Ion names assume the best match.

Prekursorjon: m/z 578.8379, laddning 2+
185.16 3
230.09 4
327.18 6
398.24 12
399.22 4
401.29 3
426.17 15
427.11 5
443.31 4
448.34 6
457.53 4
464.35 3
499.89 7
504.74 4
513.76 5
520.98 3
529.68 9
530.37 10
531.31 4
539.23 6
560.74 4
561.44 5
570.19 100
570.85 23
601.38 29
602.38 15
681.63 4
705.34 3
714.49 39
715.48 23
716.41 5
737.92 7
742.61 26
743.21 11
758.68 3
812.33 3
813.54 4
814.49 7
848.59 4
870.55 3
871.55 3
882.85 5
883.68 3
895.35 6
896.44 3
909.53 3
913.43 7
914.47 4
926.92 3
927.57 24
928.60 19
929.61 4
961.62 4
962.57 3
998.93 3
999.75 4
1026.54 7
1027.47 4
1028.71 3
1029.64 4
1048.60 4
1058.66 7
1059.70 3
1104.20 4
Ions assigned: y3 +ILR 401.29; y4 +E 530.37; y5 +A 601.38; y6 +I 714.49; y7 +V 813.54; y8 +G 870.55; y9 +G 927.57; b2 +QT 230.09; b5 +GGV 443.31; y7-H2O²⁺ 398.24; y9-H2O 909.53; b4-NH3 327.18; b5-NH3 426.17; b6-NH3 539.23; precursor-H2O²⁺ 570.19; b5-NH3 13C 427.11; y4 13C 531.31; y5 13C 602.38; y6 13C 715.48
Putative peptide: QTGGVIAEILR
Confidence: 0.99
Theoretical neutral mass: 1155.6612 Da; Precursor mass error: +0.1 ppm; Intensity explained: 54%; Bond coverage: 7 of 10; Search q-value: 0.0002; Protein match: Nucleolar protein 56 (NOP56, O00567); Organism: Homo sapiens; Peptide ends: one end was not made by the enzyme; Order not fixed by the main ion series: Q1-T2, I9-R11

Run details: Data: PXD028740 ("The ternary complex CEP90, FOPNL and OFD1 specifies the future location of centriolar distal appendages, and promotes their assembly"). Biological source: Homo sapiens. Sample conditions: strain: HEK293 Flp-In T-REx; material: centrosome-nucleus complexes; extract: streptavidin pull-down (BioID). Protease: trypsin. For these measurements the instrument was Orbitrap Fusion and fragmentation was done by CID. Fragment tolerance: 0.5 m/z.